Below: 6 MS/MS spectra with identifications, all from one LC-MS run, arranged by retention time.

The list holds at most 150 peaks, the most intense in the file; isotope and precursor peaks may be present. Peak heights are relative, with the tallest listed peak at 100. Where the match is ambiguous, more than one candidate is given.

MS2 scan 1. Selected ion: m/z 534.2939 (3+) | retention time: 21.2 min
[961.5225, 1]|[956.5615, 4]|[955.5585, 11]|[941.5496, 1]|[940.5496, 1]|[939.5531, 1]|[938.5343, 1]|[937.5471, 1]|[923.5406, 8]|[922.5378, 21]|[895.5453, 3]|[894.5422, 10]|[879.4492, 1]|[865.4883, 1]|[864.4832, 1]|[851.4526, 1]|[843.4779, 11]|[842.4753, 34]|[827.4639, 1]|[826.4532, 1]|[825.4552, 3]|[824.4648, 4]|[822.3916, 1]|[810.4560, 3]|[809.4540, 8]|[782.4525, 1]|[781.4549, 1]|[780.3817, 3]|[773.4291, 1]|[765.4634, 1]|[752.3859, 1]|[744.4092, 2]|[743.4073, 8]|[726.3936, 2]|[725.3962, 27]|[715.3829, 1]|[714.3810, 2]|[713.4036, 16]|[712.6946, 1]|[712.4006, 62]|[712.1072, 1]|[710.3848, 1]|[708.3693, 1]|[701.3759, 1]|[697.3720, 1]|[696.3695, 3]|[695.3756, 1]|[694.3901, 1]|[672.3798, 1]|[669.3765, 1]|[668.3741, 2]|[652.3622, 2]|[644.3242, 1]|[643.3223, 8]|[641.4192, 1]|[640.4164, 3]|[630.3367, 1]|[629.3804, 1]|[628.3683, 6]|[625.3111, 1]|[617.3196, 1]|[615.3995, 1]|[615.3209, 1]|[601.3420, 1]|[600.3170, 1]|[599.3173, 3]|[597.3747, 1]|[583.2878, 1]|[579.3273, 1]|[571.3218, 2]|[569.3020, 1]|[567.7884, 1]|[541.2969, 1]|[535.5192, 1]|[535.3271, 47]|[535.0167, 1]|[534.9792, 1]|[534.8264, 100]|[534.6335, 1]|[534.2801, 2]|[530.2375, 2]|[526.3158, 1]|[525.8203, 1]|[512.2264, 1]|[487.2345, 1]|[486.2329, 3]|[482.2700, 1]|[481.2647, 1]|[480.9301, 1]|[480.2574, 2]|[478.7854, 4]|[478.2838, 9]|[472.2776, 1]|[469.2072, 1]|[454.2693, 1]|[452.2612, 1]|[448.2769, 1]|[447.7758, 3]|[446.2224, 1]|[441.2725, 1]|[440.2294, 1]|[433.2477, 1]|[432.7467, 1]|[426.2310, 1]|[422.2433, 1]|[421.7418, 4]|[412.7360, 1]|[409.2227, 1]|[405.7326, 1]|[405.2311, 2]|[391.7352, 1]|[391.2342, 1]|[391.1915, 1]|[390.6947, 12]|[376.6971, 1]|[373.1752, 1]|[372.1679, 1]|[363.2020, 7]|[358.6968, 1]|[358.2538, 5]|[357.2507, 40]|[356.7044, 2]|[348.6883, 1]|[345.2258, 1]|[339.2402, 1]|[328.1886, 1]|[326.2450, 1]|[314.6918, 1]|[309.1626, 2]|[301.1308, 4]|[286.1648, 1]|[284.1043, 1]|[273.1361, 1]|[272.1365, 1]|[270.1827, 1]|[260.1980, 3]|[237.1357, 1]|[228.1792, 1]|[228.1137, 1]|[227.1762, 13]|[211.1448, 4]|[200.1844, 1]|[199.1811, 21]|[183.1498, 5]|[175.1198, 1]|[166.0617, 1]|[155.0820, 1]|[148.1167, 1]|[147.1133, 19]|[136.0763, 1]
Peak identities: 147.11 y(1) +K; 446.22 y(4) +DSP; 583.29 y(5) +H; 696.37 y(6) +L; 348.69 y(6)^2+; 824.46 y(7) +K; 412.74 y(7)^2+; 937.55 y(8) +L; 136.08 imm Y; 148.12 y(1) M+1; 697.37 y(6) M+1
Peptide candidates:
- AIRC(cam)YLKLHDSPK	90%
Likely interfering peptide: ILVDRDPIK, charge 2, m/z 534.82; its peaks: 227.18 b(2); 260.20 y(2); 326.25 b(3); 357.25 y(3); 441.27 b(4); 472.28 y(4); 597.37 b(5); 712.40 b(6); 743.41 y(6); 809.45 b(7); 842.48 y(7); 922.54 b(8); 955.56 y(8)

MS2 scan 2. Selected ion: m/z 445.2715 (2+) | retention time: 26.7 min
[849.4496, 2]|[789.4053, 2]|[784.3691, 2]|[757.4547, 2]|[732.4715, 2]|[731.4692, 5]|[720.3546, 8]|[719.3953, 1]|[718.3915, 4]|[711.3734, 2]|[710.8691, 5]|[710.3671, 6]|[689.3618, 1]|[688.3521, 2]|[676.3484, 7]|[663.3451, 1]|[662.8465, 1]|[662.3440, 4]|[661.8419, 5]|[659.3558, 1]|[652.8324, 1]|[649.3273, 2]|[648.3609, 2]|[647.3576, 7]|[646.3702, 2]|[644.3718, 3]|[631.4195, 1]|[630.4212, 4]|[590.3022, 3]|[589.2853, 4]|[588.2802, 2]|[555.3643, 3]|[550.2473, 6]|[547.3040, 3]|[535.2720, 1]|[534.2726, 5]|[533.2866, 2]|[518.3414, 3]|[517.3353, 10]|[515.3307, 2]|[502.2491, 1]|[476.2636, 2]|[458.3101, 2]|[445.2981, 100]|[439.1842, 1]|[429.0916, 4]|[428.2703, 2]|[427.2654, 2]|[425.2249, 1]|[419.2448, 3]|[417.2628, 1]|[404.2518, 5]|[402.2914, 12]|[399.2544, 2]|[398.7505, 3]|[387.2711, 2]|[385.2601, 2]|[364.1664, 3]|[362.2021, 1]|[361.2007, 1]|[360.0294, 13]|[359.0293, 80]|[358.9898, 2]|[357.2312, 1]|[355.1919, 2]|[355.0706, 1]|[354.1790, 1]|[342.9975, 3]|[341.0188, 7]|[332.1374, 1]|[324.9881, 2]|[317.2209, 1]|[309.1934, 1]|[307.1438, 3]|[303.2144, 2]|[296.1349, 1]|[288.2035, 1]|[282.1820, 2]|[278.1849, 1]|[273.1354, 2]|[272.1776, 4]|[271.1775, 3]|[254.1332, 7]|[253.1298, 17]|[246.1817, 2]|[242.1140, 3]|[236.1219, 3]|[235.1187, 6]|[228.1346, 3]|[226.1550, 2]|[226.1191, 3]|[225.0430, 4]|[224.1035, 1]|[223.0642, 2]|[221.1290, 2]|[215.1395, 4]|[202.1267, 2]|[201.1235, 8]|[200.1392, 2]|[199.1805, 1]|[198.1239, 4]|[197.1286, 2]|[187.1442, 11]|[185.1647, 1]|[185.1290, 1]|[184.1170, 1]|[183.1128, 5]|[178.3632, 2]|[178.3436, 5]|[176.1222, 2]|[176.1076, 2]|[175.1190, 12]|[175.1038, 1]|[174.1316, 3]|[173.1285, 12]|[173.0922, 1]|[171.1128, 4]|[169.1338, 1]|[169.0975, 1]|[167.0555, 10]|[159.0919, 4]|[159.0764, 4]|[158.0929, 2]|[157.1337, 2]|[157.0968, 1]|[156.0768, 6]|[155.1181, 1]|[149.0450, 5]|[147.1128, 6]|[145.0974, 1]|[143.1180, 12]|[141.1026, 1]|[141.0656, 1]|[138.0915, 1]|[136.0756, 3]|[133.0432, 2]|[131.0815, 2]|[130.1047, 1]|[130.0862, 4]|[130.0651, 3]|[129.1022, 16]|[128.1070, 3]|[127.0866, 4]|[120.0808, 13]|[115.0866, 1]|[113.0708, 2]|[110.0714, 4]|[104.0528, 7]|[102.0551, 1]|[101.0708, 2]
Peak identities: 147.11 y(1) +K; 246.18 y(2) +V; 317.22 y(3) +A; 404.25 y(4) +S; 517.34 y(5) +L; 630.42 y(6) +L; 731.47 y(7) +T; 159.08 b(2) +GT; 129.10 y(1)-18; 130.09 y(1)-17; 357.23 y(7)-18^2+; 141.07 b(2)-18; 242.11 b(3)-18; 131.08 a(2); 130.10 y(1)-18 M+1; 518.34 y(5) M+1; 631.42 y(6) M+1; 732.47 y(7) M+1
Peptide candidates:
- GTTLLSAVK	90%
Likely interfering peptide: AVGIWGC(cam)K, charge 2, m/z 445.73; its peaks: 171.11 b(2); 228.13 b(3); 307.14 y(2); 364.17 y(3); 550.25 y(4); 720.35 y(6)

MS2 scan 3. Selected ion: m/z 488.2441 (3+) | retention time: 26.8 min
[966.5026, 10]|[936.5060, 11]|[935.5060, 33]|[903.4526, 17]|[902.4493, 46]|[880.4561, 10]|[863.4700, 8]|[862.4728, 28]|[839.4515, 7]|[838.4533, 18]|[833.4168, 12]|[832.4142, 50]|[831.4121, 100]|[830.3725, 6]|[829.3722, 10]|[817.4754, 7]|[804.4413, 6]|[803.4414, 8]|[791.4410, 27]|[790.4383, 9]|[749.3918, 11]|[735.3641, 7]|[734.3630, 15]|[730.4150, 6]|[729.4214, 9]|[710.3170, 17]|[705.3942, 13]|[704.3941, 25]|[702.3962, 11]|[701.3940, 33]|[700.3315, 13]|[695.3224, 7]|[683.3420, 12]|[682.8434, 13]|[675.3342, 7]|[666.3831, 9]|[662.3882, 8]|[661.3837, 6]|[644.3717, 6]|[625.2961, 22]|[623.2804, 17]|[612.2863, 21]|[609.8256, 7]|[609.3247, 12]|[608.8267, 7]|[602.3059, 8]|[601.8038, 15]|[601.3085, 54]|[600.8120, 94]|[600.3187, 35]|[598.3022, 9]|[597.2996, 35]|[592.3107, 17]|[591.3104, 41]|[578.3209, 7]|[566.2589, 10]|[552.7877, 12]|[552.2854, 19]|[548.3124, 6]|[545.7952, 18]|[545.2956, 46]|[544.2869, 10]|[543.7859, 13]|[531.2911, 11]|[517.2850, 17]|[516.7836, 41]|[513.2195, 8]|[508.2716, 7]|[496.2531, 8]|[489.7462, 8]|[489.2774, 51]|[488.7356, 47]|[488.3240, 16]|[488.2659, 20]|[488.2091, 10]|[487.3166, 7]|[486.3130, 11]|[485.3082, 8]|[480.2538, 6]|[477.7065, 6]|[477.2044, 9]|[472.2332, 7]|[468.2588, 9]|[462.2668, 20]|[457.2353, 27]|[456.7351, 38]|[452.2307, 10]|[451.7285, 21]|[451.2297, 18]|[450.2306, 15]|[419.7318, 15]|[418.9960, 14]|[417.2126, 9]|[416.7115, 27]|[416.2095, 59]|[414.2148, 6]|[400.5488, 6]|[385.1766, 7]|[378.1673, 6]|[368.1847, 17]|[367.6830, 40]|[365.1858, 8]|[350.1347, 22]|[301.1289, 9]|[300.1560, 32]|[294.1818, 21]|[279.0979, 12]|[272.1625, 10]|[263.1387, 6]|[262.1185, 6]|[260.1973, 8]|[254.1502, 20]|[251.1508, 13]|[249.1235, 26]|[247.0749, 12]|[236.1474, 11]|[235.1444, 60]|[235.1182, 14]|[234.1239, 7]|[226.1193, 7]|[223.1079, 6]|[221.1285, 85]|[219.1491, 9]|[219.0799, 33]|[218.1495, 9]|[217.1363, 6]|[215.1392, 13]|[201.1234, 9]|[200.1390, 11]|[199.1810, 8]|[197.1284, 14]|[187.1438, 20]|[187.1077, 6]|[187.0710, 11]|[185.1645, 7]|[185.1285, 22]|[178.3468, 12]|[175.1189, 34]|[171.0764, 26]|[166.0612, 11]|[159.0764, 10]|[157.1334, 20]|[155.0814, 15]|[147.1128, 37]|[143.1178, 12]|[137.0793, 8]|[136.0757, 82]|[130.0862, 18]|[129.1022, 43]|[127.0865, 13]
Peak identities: 147.11 y(1) +K; 294.18 y(2) +F; 197.13 y(3)^2+ +V; 666.38 y(6) +SSV; 803.44 y(7) +H; 966.50 y(8) +Y; 552.29 y(9)^2+ +H; 608.83 y(10)^2+ +I; 247.07 b(2) +DM; 129.10 y(1)-18; 130.09 y(1)-17; 600.32 y(10)-17^2+; 477.20 b(8)-18^2+; 219.08 a(2); 136.08 imm Y; 137.08 imm Y M+1; 477.71 b(8)-18^2+ M+1; 552.79 y(9)^2+ M+1; 804.44 y(7) M+1
Peptide candidates:
- DMIHYHSSVVFK	99%

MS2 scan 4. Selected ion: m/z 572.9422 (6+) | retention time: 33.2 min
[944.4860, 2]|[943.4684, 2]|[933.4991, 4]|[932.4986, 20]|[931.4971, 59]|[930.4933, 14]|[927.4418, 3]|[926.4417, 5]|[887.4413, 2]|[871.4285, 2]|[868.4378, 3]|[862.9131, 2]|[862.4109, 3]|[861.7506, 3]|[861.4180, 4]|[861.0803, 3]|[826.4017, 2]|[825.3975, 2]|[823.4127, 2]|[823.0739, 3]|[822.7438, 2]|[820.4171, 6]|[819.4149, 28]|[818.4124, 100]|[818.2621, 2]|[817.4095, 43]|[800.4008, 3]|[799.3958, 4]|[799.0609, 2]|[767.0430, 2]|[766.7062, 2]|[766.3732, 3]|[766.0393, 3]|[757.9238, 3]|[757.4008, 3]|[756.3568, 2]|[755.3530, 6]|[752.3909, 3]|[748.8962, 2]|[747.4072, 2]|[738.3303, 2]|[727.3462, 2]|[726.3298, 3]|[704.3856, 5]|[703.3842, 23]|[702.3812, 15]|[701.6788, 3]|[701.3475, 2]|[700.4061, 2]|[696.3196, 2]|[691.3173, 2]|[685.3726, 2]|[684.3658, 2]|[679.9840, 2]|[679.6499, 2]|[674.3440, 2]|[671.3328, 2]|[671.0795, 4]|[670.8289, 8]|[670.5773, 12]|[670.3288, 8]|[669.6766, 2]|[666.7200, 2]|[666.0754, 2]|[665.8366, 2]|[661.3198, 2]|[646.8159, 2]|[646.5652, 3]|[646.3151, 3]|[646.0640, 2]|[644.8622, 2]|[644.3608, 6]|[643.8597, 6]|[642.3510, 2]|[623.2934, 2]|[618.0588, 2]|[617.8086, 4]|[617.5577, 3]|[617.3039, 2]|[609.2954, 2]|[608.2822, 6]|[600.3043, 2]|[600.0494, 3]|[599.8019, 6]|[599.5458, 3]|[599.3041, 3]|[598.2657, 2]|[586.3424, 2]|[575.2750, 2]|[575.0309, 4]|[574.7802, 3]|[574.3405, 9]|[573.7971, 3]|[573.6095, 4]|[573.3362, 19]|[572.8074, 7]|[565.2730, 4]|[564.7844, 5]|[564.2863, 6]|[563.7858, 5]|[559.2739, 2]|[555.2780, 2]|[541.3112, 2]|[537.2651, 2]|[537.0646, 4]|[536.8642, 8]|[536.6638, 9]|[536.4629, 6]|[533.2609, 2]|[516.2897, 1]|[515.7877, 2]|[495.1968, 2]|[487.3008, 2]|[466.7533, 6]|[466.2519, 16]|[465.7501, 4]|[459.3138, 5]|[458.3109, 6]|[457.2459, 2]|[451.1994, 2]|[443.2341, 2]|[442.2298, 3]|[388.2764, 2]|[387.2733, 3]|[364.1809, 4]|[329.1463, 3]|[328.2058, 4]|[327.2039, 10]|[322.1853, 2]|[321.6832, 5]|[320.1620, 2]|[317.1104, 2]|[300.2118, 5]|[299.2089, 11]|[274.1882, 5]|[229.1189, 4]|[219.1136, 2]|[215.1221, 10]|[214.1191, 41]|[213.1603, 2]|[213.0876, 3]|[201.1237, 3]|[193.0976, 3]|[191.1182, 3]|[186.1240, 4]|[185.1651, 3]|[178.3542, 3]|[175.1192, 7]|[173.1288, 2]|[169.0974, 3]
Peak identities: 541.31 y(5); 642.35 y(6) +T; 321.68 y(6)^2+; 757.40 y(7) +D; 943.47 y(8) +W; 565.27 y(10)^2+ +GE; 691.32 y(12)^2+ +HD; 862.41 y(16)^2+; 926.44 y(17)^2+ +Q; 701.35 y(19)^3+ +HI; 766.04 y(21)^3+ +GH; 799.06 y(22)^3+ +V; 822.74 y(23)^3+ +A; 861.08 y(24)^3+ +D; 495.20 b(4); 608.28 b(5) +L; 755.35 b(6) +F; 825.40 y(15)-17^2+; 738.33 b(6)-17; 726.33 b(13)-17^2+; 322.19 y(6)^2+ M+1; 701.68 y(19)^3+ M+1; 756.36 b(6) M+1; 766.37 y(21)^3+ M+1; 766.71 y(21)^3+ M+2; 767.04 y(21)^3+ M+3; 799.40 y(22)^3+ M+1; 823.07 y(23)^3+ M+1; 823.41 y(23)^3+ M+2; 861.42 y(24)^3+ M+1; 861.75 y(24)^3+ M+2; 862.91 y(16)^2+ M+1
Peptide candidates:
- NENHLFPDAVGHHIQGVSVHDGEWDTHGSIK	90%
Likely interfering peptide: GGVIDEDALVR, charge 2, m/z 572.30; its peaks: 175.12 y(1); 214.12 b(3); 274.19 y(2); 327.20 b(4); 387.27 y(3); 442.23 b(5); 458.31 y(4); 573.34 y(5); 702.38 y(6); 817.41 y(7); 930.49 y(8)

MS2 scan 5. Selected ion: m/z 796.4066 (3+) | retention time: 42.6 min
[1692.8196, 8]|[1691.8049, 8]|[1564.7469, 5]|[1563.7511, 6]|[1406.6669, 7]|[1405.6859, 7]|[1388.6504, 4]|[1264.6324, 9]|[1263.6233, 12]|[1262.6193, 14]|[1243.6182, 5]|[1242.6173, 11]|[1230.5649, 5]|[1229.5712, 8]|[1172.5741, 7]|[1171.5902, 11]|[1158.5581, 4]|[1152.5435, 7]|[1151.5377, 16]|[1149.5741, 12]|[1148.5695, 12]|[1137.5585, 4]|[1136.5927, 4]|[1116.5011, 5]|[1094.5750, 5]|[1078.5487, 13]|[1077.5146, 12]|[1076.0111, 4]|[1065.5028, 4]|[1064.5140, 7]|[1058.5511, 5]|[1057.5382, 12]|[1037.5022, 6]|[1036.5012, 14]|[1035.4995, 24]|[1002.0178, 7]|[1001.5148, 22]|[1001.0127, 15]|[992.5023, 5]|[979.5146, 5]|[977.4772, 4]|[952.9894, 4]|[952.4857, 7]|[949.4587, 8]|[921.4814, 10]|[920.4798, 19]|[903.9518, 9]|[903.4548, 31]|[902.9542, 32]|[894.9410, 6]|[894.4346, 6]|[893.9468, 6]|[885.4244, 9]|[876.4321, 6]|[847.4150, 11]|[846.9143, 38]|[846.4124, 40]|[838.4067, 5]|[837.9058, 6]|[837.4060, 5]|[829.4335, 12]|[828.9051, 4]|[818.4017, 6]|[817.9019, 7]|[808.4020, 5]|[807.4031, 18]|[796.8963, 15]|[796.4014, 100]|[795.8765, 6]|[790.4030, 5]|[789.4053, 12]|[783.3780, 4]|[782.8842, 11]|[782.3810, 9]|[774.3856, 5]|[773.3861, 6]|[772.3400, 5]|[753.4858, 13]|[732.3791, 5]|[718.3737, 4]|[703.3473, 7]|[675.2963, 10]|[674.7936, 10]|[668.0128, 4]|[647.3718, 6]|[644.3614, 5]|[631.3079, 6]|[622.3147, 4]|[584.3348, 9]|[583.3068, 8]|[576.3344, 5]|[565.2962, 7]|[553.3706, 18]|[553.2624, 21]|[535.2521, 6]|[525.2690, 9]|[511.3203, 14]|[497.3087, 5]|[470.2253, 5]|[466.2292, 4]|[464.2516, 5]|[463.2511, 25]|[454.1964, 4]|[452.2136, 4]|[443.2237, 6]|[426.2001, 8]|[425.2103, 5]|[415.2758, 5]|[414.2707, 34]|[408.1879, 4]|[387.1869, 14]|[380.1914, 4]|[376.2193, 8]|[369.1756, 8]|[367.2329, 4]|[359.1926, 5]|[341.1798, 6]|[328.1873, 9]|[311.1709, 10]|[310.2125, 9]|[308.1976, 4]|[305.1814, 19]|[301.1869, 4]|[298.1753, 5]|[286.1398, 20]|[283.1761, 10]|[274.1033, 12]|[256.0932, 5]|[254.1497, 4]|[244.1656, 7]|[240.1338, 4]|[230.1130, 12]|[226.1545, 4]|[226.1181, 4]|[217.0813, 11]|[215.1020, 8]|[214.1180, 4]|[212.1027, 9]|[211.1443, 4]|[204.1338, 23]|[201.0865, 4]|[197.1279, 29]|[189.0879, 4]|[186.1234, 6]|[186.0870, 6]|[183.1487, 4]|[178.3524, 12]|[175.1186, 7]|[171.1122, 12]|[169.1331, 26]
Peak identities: 204.13 y(2) +GK; 305.18 y(3) +T; 376.22 y(4) +A; 463.25 y(5) +S; 576.33 y(6) +I; 647.37 y(7) +A; 807.40 y(8) +C(cam); 920.48 y(9) +L; 1057.54 y(10) +H; 1171.59 y(11) +N; 1242.62 y(12) +A; 1405.69 y(13) +Y; 703.35 y(13)^2+; 1563.75 y(15) +GT; 782.38 y(15)^2+; 817.90 y(16)^2+ +A; 1691.80 y(17) +G; 846.41 y(17)^2+; 902.95 y(18)^2+ +I; 952.49 y(19)^2+ +V; 1001.01 y(20)^2+ +P; 1137.56 y(23)^2+ +GDT; 171.11 b(2) +IG; 286.14 b(3) +D; 387.19 b(4) +T; 583.31 b(6) +PV; 186.12 y(2)-18; 359.19 y(4)-17; 1388.65 y(13)-17; 773.39 y(15)-18^2+; 837.41 y(17)-18^2+; 893.95 y(18)-18^2+; 894.43 y(18)-17^2+; 992.50 y(20)-17^2+; 369.18 b(4)-18; 466.23 b(5)-18; 565.30 b(6)-18; 796.40 p^3+; 186.09 GAG internal; 212.10 AGT-18 internal; 230.11 AGT internal; 256.09 GDT-18 internal; 274.10 GDT internal; 298.18 TPV internal; 310.21 PVI internal; 367.23 PVIG internal; 464.25 y(5) M+1; 782.88 y(15)^2+ M+1; 808.40 y(8) M+1; 818.40 y(16)^2+ M+1; 837.91 y(17)-18^2+ M+1; 838.41 y(17)-18^2+ M+2; 846.91 y(17)^2+ M+1; 847.42 y(17)^2+ M+2; 894.94 y(18)-17^2+ M+1; 903.45 y(18)^2+ M+1; 903.95 y(18)^2+ M+2; 921.48 y(9) M+1; 952.99 y(19)^2+ M+1; 1001.51 y(20)^2+ M+1; 1002.02 y(20)^2+ M+2; 1243.62 y(12) M+1; 1564.75 y(15) M+1; 1692.82 y(17) M+1
Peptide candidates:
- IGDTPVIGAGTYANHLC(cam)AISATGK	99%

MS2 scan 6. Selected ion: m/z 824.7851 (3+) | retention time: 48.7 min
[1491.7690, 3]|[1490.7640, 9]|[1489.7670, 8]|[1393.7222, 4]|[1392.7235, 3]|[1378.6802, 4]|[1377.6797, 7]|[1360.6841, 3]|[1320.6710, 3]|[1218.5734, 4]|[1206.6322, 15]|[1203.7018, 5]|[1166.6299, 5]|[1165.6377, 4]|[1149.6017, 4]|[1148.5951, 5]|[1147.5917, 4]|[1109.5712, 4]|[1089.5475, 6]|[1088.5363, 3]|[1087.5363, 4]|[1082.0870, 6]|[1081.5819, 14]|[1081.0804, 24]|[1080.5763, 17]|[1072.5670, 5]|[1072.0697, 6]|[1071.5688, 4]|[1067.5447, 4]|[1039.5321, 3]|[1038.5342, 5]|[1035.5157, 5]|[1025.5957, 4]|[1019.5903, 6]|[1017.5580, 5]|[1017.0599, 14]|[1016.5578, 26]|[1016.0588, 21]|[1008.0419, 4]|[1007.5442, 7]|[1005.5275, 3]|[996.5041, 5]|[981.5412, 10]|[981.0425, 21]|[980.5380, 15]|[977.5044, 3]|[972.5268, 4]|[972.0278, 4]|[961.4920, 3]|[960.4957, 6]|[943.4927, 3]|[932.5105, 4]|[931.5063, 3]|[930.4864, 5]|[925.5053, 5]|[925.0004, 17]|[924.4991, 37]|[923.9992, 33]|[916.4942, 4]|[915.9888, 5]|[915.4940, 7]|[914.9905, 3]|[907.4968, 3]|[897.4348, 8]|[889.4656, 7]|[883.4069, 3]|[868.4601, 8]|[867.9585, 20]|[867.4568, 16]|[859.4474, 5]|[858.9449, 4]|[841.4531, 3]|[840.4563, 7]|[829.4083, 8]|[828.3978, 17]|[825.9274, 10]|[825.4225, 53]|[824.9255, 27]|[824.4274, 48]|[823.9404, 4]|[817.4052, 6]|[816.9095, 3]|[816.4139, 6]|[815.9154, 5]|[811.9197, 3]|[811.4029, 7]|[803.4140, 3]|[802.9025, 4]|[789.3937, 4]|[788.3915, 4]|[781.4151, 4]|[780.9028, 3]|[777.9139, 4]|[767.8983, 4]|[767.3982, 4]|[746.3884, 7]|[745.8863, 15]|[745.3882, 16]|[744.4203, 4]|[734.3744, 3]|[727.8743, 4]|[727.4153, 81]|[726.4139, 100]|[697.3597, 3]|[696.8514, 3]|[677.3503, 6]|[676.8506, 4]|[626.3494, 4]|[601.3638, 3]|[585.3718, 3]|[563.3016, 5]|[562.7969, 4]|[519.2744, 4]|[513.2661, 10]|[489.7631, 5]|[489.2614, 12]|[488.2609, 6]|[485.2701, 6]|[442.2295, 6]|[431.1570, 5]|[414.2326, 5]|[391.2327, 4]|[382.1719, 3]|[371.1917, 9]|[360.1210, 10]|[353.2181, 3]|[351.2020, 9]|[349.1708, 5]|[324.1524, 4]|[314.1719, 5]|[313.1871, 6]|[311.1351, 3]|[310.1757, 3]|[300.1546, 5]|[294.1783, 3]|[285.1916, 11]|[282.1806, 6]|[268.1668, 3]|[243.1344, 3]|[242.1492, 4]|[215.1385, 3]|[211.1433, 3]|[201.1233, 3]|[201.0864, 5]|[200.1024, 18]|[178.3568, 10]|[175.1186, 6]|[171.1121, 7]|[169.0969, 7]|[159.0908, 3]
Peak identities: 294.18 y(2) +FK; 351.20 y(3) +G; 488.26 y(4) +H; 828.40 y(7) +PEN; 1038.53 y(9) +PL; 1109.57 y(10) +A; 1377.68 y(13) +PGN; 767.40 y(14)^2+ +R; 867.46 y(16)^2+ +SI; 924.00 y(17)^2+ +I; 980.54 y(18)^2+ +I; 1016.06 y(19)^2+ +A; 1080.58 y(20)^2+ +E; 1165.64 y(22)^2+ +GL; 200.10 b(3) +AAG; 313.19 b(4) +L; 442.23 b(5) +E; 513.27 b(6) +A; 626.35 b(7) +I; 858.94 y(16)-17^2+; 914.99 y(17)-18^2+; 972.03 y(18)-17^2+; 1007.54 y(19)-17^2+; 1071.57 y(20)-18^2+; 1072.07 y(20)-17^2+; 285.19 a(4); 414.23 a(5); 485.27 a(6); 242.15 AGL internal; 282.18 APL internal; 300.15 GLE internal; 314.17 LEA internal; 371.19 AGLE internal; 767.90 y(14)^2+ M+1; 829.41 y(7) M+1; 859.45 y(16)-17^2+ M+1; 867.96 y(16)^2+ M+1; 868.46 y(16)^2+ M+2; 924.50 y(17)^2+ M+1; 925.00 y(17)^2+ M+2; 925.51 y(17)^2+ M+3; 972.53 y(18)-17^2+ M+1; 981.04 y(18)^2+ M+1; 981.54 y(18)^2+ M+2; 1008.04 y(19)-17^2+ M+1; 1016.56 y(19)^2+ M+1; 1017.06 y(19)^2+ M+2; 1017.56 y(19)^2+ M+3; 1039.53 y(9) M+1; 1072.57 y(20)-17^2+ M+1; 1081.08 y(20)^2+ M+1; 1081.58 y(20)^2+ M+2; 1082.09 y(20)^2+ M+3; 1378.68 y(13) M+1
Peptide candidates:
- AAGLEAIISIRPGNAPLPENHGFK	99%

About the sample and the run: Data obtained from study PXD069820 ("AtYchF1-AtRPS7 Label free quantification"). The sample was prepared from Arabidopsis thaliana. Total protein from 11-day-old whole seedlings, chloroform-methanol precipitation, urea lysis, DTT/iodoacetamide, overnight tryptic digestion, C18 desalting; label-free LC-MS/MS on an Orbitrap Fusion Lumos. The sample: material: whole seedlings; time: 11 days old. The sample was digested using trypsin. Acquisition: HCD on Orbitrap Fusion Lumos.